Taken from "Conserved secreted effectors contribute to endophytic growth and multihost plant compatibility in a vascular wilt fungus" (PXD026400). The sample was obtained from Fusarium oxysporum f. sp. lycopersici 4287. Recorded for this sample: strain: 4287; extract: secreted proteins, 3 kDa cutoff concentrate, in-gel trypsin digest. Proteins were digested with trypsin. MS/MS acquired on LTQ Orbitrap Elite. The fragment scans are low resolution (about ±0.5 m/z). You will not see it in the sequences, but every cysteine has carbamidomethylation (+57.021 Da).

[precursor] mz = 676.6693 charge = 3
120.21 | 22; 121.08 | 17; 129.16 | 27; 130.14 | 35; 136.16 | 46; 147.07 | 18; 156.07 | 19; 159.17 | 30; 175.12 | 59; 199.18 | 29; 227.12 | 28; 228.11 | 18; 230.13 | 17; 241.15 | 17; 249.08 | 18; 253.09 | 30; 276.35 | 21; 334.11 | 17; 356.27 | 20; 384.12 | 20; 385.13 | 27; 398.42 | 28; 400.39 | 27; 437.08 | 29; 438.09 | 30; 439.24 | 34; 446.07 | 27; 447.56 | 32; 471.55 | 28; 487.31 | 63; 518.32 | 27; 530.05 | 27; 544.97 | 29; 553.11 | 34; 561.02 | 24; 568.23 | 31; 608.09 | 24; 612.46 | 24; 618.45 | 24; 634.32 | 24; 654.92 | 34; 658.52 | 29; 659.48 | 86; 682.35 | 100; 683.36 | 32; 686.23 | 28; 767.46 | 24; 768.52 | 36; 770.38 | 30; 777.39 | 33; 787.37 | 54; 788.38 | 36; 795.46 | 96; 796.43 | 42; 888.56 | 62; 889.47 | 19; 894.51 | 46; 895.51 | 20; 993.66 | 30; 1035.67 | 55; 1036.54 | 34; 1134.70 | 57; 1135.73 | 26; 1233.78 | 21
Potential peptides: {"HDWENIVVFTQGDNVVR": "99%"}
Modified residues: none
Chemical formula: C90H134N26O28
Share of listed intensity explained: 55%
Protein: Secreted protein (FOXG_12378, A0A0J9VPX1)
Position in protein: 128-144
Protein's organism: Fusarium oxysporum
Neutral mass: 2026.986 Da
Matched peaks:
120.21  immonium F
159.17  immonium W
175.12  y1
253.09  b2
356.27  y3-NH3
398.42  b6²⁺
439.24  b3
487.31  y4
518.32  y9²⁺
568.23  b4 or y10²⁺
612.46  b10-H2O²⁺
659.48  y6
682.35  b5
683.36  b5 isotope
767.46  a6
777.39  b6-H2O
787.37  y7
788.38  y7 isotope
795.46  b6 or y14²⁺
888.56  y8 or y15²⁺
894.51  b7
895.51  b7 isotope
993.66  b8
1035.67  y9
1036.54  y9 isotope
1134.70  y10
1135.73  y10 isotope
1233.78  y11